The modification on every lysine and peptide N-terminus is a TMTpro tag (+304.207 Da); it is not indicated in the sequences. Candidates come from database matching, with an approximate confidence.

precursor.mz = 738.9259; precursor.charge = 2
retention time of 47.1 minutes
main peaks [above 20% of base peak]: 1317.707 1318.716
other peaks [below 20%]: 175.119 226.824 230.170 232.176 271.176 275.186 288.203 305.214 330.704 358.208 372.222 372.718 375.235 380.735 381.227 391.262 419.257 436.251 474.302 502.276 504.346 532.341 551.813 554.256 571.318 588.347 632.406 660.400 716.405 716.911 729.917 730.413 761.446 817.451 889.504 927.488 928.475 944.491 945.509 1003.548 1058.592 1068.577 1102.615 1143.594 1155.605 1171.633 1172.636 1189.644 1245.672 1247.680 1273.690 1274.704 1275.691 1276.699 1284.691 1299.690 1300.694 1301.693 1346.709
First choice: NIQTQNVSLR [firm]
Calculated mass: 1475.8381 Da
Error: -0.6 ppm
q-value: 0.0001
Taxon: Bdellovibrio bacteriovorus
Order not fixed by the main ion series: none
Fragment assignments:
175.12  y1
288.20  y2
375.24  y3
474.30  y4
588.35  y5
716.41  y6
817.45  y7
945.51  y8
1058.59  y9
419.26  b1
532.34  b2
660.40  b3
761.45  b4
889.50  b5
1003.55  b6
1102.62  b7
1189.64  b8
271.18  y2-NH3
358.21  y3-NH3
571.32  y5-NH3
928.48  y8-NH3
1171.63  b8-H2O
391.26  a1
504.35  a2
632.41  a3
729.92  precursor-H2O 2+
730.41  precursor-NH3 2+
305.21  tag ion

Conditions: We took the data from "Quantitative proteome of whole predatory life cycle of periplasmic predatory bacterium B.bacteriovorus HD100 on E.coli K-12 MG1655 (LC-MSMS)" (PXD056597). Taxonomy: Bdellovibrio bacteriovorus HD100. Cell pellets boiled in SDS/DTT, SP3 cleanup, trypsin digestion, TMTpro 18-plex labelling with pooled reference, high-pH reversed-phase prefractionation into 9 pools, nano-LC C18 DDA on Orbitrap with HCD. The digesting enzyme was trypsin. The mass spectrometer used for acquisition was Orbitrap Fusion Lumos.